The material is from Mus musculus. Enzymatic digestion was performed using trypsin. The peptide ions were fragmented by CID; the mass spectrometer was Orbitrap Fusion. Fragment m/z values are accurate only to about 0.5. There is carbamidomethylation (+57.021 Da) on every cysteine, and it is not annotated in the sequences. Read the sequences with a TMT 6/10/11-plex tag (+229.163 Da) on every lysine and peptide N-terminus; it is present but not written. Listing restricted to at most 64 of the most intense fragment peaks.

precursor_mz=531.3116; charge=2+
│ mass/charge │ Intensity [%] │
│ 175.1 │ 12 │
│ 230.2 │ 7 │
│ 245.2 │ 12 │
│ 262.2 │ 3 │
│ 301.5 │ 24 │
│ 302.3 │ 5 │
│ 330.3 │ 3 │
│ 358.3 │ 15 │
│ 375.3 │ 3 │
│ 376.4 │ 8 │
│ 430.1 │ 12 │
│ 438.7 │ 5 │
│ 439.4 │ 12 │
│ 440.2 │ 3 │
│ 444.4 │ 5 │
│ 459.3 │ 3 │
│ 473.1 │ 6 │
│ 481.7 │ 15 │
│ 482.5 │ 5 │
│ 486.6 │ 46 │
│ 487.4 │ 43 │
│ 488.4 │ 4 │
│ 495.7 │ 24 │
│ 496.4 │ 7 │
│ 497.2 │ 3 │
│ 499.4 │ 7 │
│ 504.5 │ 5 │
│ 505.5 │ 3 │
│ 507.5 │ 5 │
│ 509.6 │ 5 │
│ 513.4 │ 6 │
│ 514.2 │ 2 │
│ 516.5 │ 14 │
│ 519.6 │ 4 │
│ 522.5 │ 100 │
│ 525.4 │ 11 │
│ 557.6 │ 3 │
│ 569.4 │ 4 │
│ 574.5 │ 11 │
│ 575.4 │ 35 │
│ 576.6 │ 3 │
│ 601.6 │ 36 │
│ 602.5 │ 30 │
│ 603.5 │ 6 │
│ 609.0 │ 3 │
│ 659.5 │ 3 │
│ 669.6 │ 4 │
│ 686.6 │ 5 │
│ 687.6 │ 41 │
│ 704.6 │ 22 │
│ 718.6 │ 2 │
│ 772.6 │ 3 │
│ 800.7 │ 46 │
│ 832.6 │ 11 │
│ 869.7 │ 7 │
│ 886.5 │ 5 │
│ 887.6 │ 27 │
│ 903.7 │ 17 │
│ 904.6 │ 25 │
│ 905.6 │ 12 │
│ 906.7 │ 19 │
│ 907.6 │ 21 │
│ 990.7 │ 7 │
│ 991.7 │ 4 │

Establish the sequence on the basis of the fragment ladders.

Precursor: m/z 531.3116; charge: 2+; neutral mass: 1060.609 Da.

We read the y series from the C-terminus, starting from water plus a proton (19.018):
y1 175.1: +156.1 = R
y2 262.2: +87.1 = S
y3 375.3: +113.1 = L/I
y5 575.4: +200.1 = a gap that could be A + E, or L/I + S, or T + V
y6 704.6: +129.2 = E
From the final y ion to the full peptide (MH+): 357.0 = Q with the terminal +229.16

b-ion ladder, read starting at the N-terminus, from a single proton (1.007):
b1 358.3: +357.3 = Q with the terminal +229.16
b3 574.5: +216.2 = a gap that could be D + T, or E + S
b4 687.6: +113.1 = L/I
b5 800.7: +113.1 = L/I
b6 887.6: +86.9 = S
Final b -> MH+ less water: 156.0 = R

Joining the ladders at b 574.5 and y 575.4: 87.3 = S

The peptide comes out as QESLLSR, calculated mass 1060.608 Da. These steps cannot tell L from I.

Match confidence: 98%
Fragment matches: y(1) at 175.1 | y(2) at 262.2 | a(1) at 330.3 | b(1) at 358.3 | y(3) at 375.3 | a(2) at 459.3 | parent-H2O 2+ at 522.5 | b(3) at 574.5 | y(5) at 575.4 | y(5) isotope at 576.6 | a(4) at 659.5 | b(4)-H2O at 669.6 | y(6)-H2O at 686.6 | b(4) at 687.6 | y(6) at 704.6 | a(5) at 772.6 | b(5) at 800.7 | b(6)-H2O at 869.7 | b(6) at 887.6